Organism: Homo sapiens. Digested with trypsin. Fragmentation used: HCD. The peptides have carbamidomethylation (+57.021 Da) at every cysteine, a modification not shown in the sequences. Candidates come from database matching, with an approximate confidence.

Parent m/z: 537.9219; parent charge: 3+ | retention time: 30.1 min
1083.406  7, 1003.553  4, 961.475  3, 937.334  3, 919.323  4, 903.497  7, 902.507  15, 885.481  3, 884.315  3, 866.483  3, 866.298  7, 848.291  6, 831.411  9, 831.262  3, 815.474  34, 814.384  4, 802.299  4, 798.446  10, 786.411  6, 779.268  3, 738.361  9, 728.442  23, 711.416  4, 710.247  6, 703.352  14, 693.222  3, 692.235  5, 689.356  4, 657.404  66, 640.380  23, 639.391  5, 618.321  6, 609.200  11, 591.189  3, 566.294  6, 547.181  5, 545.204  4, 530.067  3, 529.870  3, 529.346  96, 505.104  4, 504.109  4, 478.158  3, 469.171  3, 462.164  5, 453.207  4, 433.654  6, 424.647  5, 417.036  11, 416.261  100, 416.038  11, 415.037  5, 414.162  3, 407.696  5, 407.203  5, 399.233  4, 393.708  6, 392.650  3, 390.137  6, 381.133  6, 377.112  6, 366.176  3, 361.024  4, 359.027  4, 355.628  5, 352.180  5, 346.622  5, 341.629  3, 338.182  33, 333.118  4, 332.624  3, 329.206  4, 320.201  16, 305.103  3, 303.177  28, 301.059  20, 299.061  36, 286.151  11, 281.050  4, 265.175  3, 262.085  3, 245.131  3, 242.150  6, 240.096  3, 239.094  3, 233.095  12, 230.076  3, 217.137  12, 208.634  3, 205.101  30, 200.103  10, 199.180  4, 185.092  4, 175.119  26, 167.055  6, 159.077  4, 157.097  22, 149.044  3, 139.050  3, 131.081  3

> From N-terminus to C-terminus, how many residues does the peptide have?
14 residues in total.

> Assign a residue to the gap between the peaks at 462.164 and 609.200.
The match is methionine (M) with oxidation: gap 147.036, residue mass 147.035.

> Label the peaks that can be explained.
y1 at 175.12; y2 at 303.18; y3 at 416.26; y3++ at 208.63; y4 at 529.35; y4++ at 265.18; y5 at 657.40; y5++ at 329.21; y6 at 728.44; y7 at 815.47; y8 at 902.51; y9 at 1003.55; b2 at 233.10; b4 at 462.16; b5 at 609.20; b6 at 710.25; b8 at 884.32; b10 at 1083.41; y2-NH3 at 286.15; y3-NH3 at 399.23; y5-NH3 at 640.38; y6-NH3 at 711.42; y7-NH3 at 798.45; y8-NH3 at 885.48; b5-CH4SO at 545.20; b5-H2O at 591.19; b6-H2O at 692.24; b6-NH3 at 693.22; b7-H2O at 779.27; b8-H2O at 866.30; b9-H2O at 937.33; a2 at 205.10; int. SA-CO at 131.08; int. SA at 159.08; int. AQ at 200.10; int. DN at 230.08; int. QI at 242.15; int. NM[Oxidation] at 262.09; int. DNM[Oxidation] at 377.11; int. DNM[Oxidation]T at 478.16

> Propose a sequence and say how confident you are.
TMDNM[Oxidation]TSSAQIIQR
How sure: confident, 99%

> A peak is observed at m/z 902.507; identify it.
The peak at m/z 902.507 is the ion y8, which here means the last 8 residues (SSAQIIQR), charge 1+.

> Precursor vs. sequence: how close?
Referenced to the computed m/z of 537.9204, the error is +2.9 ppm.

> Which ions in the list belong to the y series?
y1, y2, y3, y4, y5, y6, y7, y8 and y9.